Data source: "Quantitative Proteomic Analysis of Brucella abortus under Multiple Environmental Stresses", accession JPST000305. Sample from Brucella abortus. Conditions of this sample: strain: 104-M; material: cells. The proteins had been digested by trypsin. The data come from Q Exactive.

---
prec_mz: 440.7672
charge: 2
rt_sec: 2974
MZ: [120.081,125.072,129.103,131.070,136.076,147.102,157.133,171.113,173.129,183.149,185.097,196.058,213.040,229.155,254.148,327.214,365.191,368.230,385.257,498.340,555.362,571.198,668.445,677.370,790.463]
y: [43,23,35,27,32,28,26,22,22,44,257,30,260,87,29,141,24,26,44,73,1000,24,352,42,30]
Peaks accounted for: 229.155 (y2), 385.257 (y3), 498.340 (y4), 555.362 (y5), 668.445 (y6), 368.230 (y3-NH3), 171.113 (int IG), 327.214 (int GIR)
Peptide candidates: {"DPIGIRPL": 0.99}
Modifications: none; Monoisotopic mass: 879.5178 Da; Share of listed intensity explained: 64%; Bonds covered: 5 of 7; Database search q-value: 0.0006; Protein: Amidophosphoribosyltransferase (purF, Q57ES1); Location: 183-190; Precursor neutral mass: 879.520 Da; Specificity: one end was not made by the enzyme